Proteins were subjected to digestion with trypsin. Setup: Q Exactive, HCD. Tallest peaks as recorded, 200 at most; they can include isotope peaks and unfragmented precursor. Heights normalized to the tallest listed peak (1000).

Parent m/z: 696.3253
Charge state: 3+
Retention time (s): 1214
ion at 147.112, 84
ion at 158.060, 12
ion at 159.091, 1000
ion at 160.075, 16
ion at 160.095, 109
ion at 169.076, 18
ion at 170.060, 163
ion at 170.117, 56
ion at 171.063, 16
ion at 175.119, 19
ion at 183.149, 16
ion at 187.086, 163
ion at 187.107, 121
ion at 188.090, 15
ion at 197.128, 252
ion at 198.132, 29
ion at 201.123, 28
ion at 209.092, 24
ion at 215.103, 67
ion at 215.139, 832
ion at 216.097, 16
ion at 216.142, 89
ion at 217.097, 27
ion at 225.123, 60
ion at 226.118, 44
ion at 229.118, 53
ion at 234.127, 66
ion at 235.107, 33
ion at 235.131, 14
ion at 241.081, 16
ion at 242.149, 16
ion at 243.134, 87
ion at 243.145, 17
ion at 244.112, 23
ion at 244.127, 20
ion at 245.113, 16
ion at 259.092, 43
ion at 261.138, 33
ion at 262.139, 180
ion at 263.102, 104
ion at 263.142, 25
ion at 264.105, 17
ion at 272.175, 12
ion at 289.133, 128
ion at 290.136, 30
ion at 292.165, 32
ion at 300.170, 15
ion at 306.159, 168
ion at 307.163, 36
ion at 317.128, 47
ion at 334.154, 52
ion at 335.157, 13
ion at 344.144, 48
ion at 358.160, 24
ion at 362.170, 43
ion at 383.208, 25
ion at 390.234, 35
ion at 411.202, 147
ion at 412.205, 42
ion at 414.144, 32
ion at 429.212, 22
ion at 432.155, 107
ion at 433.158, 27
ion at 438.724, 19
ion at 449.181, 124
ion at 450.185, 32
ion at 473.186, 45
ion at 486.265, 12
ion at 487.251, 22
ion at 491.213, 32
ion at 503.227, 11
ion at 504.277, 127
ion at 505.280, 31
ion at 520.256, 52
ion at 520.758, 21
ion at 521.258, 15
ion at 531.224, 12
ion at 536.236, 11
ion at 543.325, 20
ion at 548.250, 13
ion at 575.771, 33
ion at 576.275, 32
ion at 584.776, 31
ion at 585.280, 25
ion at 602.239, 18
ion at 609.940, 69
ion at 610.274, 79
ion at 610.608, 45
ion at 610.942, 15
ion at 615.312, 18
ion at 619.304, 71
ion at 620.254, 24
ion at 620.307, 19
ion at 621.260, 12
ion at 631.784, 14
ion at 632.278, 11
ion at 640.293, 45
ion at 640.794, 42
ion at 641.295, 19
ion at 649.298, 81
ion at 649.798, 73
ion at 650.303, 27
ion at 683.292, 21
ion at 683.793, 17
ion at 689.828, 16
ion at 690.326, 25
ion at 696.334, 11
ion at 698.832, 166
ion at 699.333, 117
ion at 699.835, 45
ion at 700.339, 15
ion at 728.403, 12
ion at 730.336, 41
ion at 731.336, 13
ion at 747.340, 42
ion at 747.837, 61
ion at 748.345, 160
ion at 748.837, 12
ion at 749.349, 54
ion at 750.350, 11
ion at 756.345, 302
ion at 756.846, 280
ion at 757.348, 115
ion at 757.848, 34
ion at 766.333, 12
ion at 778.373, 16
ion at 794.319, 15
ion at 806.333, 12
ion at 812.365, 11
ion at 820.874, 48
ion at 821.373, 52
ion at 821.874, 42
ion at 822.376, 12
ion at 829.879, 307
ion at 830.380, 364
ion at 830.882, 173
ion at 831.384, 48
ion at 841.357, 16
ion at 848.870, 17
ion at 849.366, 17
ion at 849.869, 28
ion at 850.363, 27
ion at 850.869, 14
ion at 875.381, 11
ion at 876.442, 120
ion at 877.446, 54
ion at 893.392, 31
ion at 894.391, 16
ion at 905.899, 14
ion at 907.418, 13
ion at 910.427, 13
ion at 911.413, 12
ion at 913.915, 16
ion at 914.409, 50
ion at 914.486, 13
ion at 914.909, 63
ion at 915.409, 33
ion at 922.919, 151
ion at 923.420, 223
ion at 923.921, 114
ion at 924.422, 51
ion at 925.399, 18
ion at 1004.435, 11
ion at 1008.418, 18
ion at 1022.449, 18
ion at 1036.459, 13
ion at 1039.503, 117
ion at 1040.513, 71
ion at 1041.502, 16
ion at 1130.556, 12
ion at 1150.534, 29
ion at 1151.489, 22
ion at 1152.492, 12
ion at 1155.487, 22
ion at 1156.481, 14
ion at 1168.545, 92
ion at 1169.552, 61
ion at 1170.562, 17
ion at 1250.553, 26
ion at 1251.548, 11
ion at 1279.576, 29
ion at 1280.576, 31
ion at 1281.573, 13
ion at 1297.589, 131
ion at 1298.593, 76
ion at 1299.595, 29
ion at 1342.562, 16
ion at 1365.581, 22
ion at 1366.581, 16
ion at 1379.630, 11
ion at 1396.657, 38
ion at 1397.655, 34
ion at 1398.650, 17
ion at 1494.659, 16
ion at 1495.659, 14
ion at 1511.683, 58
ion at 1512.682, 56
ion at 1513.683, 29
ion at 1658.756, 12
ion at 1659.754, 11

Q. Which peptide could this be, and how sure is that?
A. EIWFDVEEYKEDNKDK, 99%

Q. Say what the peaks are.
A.
imm(W)	159.09
a_2	215.14
y_13 2+ M+1	830.38
y_13 2+	829.88
y_12 2+	756.35
y_12 2+ M+1	756.85
y_14 2+ M+1	923.42
y_2	262.14
y_13 2+ M+2	830.88
int WF-CO	306.16
y_11 2+	698.83
y_6	748.35
y_14 2+	922.92
b_3-H2O	411.20
y_10	1297.59
y_4	504.28
int WFD	449.18
y_3-NH3 2+	187.11
y_7	876.44
y_8	1039.50
y_11 2+ M+1	699.33
y_12 2+ M+2	757.35
y_14 2+ M+2	923.92
imm(W) M+1	160.10
int FD	263.10
y_9	1168.55
a_2 M+1	216.14
b_2	243.13
y_1	147.11
y_10 2+	649.30
y_10 M+1	1298.59
y_10 2+ M+1	649.80
y_8 M+1	1040.51
y_5	619.30
int DV	215.10
y_14-NH3 2+ M+1	914.91
y_9 M+1	1169.55
y_12-NH3 2+	747.84
b_2-H2O	225.12
y_12	1511.68
y_12 M+1	1512.68
y_6 M+1	749.35
y_7 M+1	877.45
int VE	229.12
y_8 2+	520.26
y_13-H2O 2+ M+1	821.37
int WF	334.15
y_14 2+ M+3	924.42
y_14-NH3 2+	914.41
y_13 2+ M+3	831.38
y_13-H2O 2+	820.87
int DVE	344.14
y_10-H2O 2+	640.29
y_11 2+ M+2	699.84
int DVEE	473.19
int EE	259.09
int FDV	362.17
b_3-H2O M+1	412.21
y_10-H2O 2+ M+1	640.79
y_13-H2O 2+ M+2	821.87
y_12-H2O 2+	747.34
y_6-H2O	730.34
y_11	1396.66
int WF-CO M+1	307.16
y_3	390.23
y_11 M+1	1397.66
y_12 2+ M+3	757.85
int FD-CO	235.11
y_9-H2O 2+	575.77
y_14-NH3 2+ M+2	915.41
int WFD M+1	450.19
int YK	292.17
int FDVE	491.21
y_9-H2O 2+ M+1	576.28
y_9 2+	584.78
y_10-H2O M+1	1280.58
y_4 M+1	505.28
y_9-H2O	1150.53
y_10-H2O	1279.58
y_10 M+2	1299.60
y_12 M+2	1513.68
int VE-CO	201.12
y_10 2+ M+2	650.30
y_9 2+ M+1	585.28
y_2 M+1	263.14
parent-H2O 3+	690.33
int VEE	358.16
b_3	429.21
y_4-NH3	487.25
y_8 2+ M+1	520.76
y_2-H2O	244.13
y_5 M+1	620.31
y_7 2+	438.72
y_10-H2O 2+ M+2	641.30
y_11 M+2	1398.65
y_9 M+2	1170.56
int NK	243.15
int FD M+1	264.11
int EE-H2O	241.08
y_11-H2O 2+	689.83
y_12-NH3	1494.66
y_14-H2O 2+	913.92
int IW	300.17
y_8 2+ M+2	521.26
y_11 2+ M+3	700.34
y_12-NH3 M+1	1495.66
int WFDV	548.25
y_10-H2O M+2	1281.57
y_6-H2O M+1	731.34
int WF M+1	335.16
y_13-H2O 2+ M+3	822.38
y_4-H2O	486.27
int IW-CO	272.18
y_13	1658.76
y_13 M+1	1659.75
int YKED	536.24
y_11-NH3	1379.63
y_6 M+2	750.35

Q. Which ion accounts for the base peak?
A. At m/z 159.091: imm(W), corresponding to the immonium ion of tryptophan.

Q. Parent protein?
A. DUF1911 domain-containing protein (Cthe_2855, A3DJC5, Acetivibrio thermocellus), residues 315 to 330 (shared; other genes: 2).